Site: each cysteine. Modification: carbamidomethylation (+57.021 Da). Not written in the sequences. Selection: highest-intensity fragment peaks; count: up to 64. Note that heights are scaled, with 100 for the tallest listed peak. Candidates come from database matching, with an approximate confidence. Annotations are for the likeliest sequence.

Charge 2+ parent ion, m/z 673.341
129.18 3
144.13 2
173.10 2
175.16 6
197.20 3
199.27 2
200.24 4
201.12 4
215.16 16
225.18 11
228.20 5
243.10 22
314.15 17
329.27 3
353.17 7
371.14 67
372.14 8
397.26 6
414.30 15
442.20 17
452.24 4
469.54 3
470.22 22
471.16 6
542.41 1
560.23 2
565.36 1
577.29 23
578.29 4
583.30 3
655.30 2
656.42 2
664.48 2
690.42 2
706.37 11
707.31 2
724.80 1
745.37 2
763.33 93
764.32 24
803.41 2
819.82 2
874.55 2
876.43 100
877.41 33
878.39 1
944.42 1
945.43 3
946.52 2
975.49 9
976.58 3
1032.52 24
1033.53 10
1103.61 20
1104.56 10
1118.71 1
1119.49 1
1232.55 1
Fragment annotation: 175.16: y_1, 414.30: y_4, 577.29: y_5, 706.37: y_6, 763.33: y_7, 876.43: y_8, 975.49: y_9, 1032.52: y_10, 1103.61: y_11, 243.10: b_2, 314.15: b_3, 371.14: b_4, 470.22: b_5, 583.30: b_6, 228.20: y_2-H2O, 397.26: y_4-NH3, 560.23: y_5-NH3, 745.37: y_7-H2O, 225.18: b_2-H2O, 353.17: b_4-H2O, 452.24: b_5-H2O, 215.16: a_2, 442.20: a_5, 664.48: prec-H2O^2, 372.14: b_4 isotope, 471.16: b_5 isotope, 578.29: y_5 isotope, 707.31: y_6 isotope, 764.32: y_7 isotope, 877.41: y_8 isotope, 976.58: y_9 isotope, 1033.53: y_10 isotope, 1104.56: y_11 isotope
Proposed peptides:
1. [Acetyl]-AEAGVLGEYPAAR | probable, 85%
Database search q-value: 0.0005
Stretches of unproven order: A1-E2, P10-A12

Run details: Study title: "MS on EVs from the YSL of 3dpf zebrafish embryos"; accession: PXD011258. Organism(s): Danio rerio. The peptides result from digestion with trypsin. Instrument = LTQ Orbitrap; fragmentation = HCD. Fragment m/z values are accurate only to about 0.5.